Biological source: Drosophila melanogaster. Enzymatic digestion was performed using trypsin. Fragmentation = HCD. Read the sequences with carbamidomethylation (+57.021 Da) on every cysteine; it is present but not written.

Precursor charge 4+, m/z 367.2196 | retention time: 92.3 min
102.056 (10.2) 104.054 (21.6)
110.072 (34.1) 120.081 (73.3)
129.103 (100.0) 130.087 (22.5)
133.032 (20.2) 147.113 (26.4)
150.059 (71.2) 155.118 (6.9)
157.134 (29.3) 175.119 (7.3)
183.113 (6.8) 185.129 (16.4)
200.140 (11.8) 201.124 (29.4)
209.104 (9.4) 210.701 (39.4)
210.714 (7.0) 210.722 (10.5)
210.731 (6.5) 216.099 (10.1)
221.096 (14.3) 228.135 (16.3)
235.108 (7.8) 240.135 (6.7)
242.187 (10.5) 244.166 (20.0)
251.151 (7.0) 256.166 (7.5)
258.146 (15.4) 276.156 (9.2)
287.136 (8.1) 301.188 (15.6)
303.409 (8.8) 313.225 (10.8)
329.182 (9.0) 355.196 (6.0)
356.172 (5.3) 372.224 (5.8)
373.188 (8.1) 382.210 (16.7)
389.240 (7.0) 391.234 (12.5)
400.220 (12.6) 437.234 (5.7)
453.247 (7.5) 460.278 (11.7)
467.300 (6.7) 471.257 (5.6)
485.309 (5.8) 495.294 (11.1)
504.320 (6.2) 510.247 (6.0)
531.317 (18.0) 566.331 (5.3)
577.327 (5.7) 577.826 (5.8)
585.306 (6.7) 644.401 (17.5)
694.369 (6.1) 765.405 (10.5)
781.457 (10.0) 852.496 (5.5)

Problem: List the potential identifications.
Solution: IKAPGFAHLAALEK (almost certain)

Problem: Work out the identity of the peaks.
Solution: {"y1": 147.113, "y2": 276.156, "y3": 389.240, "y4": 460.278, "y5": 531.317, "y6": 644.401, "y7": 781.457, "y7++": 391.234, "y8": 852.496, "y11++": 577.327, "b2": 242.187, "b3": 313.225, "b5": 467.300, "y1-H2O": 129.103, "y1-NH3": 130.087, "y2-H2O": 258.146, "internal-LAA": 256.166, "internal-FAH": 356.172, "internal-APGF": 373.188, "internal-PGFAH": 510.247, "E immonium": 102.056, "H immonium": 110.072, "F immonium": 120.081, "y11++ isotope": 577.826}

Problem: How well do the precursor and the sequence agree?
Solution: Error in ppm: +2.7 (calculated m/z 367.2186).

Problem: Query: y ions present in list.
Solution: y1, y2, y3, y4, y5, y6, y7, y8 and y11.

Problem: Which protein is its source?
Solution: Complex I-49kD (ND-49, Q9V4E0), residues 429 to 442.